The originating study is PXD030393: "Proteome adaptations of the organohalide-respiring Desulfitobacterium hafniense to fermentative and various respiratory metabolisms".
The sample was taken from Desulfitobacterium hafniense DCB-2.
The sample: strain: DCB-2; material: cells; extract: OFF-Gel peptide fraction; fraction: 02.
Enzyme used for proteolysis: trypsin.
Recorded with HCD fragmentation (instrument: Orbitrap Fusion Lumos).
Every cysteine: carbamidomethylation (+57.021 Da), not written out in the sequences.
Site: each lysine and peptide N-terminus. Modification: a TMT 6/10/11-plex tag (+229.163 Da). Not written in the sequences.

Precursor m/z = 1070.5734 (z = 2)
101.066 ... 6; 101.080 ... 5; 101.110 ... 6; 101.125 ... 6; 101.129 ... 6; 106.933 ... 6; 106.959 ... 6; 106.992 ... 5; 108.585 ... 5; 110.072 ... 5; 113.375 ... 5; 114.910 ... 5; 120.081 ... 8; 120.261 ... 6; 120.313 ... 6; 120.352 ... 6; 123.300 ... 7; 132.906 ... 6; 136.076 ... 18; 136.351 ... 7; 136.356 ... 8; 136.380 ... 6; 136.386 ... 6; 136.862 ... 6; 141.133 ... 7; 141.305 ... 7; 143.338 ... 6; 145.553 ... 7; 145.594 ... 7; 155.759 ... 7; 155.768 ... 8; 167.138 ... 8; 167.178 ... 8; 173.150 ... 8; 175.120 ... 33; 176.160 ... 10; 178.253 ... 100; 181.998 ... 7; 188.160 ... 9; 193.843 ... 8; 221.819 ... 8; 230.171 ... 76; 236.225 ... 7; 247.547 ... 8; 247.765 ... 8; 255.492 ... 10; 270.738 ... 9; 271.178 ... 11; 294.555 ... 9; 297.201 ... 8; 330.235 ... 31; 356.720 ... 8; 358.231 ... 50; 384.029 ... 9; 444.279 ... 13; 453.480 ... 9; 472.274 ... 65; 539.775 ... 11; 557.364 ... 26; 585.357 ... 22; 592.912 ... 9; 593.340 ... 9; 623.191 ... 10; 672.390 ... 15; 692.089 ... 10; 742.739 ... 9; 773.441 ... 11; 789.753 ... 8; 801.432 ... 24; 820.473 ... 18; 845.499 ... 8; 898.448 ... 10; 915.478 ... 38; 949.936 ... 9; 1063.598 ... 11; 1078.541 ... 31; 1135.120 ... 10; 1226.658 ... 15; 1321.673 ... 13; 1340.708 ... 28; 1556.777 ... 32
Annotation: [(120.081, "immonium F"), (136.076, "immonium Y"), (175.120, "y1"), (230.171, "cleaved tag"), (271.178, "y2-NH3"), (330.235, "a1"), (358.231, "b1"), (444.279, "a2"), (472.274, "b2"), (557.364, "a3"), (585.357, "b3"), (593.340, "y5"), (672.390, "b4"), (773.441, "a5"), (801.432, "b5"), (820.473, "y7"), (898.448, "b6-NH3"), (915.478, "b6"), (1078.541, "b7")]
Call: QNISENYLEQVFSALR
How sure: very strong, 99%
Formula: C92[13C]4H151N24[15N]O30; Error: +7.4 ppm; Cleavages seen: 10 of 15; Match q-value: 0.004; Species: Desulfitobacterium hafniense; Residues the ladder does not order: L8-E9, Q10-V11, F12-L15